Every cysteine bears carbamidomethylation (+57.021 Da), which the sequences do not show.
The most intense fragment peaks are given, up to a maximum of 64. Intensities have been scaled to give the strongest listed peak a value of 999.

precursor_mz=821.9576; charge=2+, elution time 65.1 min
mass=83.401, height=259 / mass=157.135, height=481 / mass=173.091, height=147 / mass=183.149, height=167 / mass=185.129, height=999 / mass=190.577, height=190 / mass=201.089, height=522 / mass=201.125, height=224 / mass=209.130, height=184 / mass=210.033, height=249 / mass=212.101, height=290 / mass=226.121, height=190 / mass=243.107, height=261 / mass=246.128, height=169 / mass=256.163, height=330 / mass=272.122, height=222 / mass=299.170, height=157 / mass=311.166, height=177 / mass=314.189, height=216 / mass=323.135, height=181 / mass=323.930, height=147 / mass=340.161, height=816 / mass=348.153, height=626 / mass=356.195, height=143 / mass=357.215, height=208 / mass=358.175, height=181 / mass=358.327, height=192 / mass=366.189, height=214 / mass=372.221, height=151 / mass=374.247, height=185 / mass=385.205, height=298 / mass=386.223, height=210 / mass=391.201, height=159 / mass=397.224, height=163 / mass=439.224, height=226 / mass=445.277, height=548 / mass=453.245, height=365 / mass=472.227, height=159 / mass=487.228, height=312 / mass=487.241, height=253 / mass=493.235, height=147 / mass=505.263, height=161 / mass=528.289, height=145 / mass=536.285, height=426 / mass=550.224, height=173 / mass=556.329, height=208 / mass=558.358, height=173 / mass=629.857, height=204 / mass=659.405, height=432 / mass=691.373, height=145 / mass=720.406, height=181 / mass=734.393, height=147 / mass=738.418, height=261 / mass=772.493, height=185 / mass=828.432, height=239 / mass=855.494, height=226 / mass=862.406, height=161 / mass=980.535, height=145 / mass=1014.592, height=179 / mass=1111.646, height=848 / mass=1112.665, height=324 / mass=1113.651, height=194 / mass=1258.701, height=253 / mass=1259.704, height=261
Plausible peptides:
1) ALAEFPNQITLANLK [confident]
Modifications: none
Calculated mass: 1641.9090 Da
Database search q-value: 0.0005
Organism: Chlamydomonas reinhardtii
Precursor neutral mass: 1641.901 Da
Order taken from the database: A1-L2, N7-Q8, N13-K15
Ion assignments:
mz,ion
157.135,a2
185.129,b2
256.163,b3
299.170,internal LAN
340.161,internal PNQ
348.153,internal AEF
356.195,internal NQI
357.215,y3-NH3
374.247,y3
385.205,b4
445.277,y4
453.245,internal PNQI
487.228,internal FPNQ
556.329,y10^2
558.358,y5
629.857,y11^2
659.405,y6
772.493,y7
1014.592,y9
1111.646,y10
1258.701,y11
1259.704,y11 13C

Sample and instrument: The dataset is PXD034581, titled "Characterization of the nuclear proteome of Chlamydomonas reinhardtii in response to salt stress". Material from Chlamydomonas reinhardtii was analysed. Recorded for this sample: strain: CC-503 cw92 mt+; material: cells; extract: nuclear proteins; medium: TAP medium; time: 24 h. The proteins were cleaved with trypsin. The data come from maXis.